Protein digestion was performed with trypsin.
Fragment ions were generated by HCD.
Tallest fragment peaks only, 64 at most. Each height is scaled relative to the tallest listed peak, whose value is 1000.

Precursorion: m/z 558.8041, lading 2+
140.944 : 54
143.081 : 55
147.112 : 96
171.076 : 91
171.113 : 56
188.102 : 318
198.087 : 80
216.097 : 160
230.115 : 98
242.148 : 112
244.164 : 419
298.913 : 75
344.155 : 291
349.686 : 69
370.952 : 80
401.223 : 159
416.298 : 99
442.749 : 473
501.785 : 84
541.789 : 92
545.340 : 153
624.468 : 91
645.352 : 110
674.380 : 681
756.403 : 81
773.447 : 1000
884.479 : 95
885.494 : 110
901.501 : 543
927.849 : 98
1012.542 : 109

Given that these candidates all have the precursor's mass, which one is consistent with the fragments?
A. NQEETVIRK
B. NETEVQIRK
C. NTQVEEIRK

Best fit: C
Matches among the b and y ions: 3 for A, 3 for B and 9 for C.

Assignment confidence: firm
Marked peaks:
773.447 y6
674.380 y5
901.501 y7
442.749 y7-NH3^2
188.102 a2
344.155 b3
216.097 b2
545.340 y4
416.298 y3
147.112 y1
884.479 y7-NH3
501.785 y8^2
198.087 b2-H2O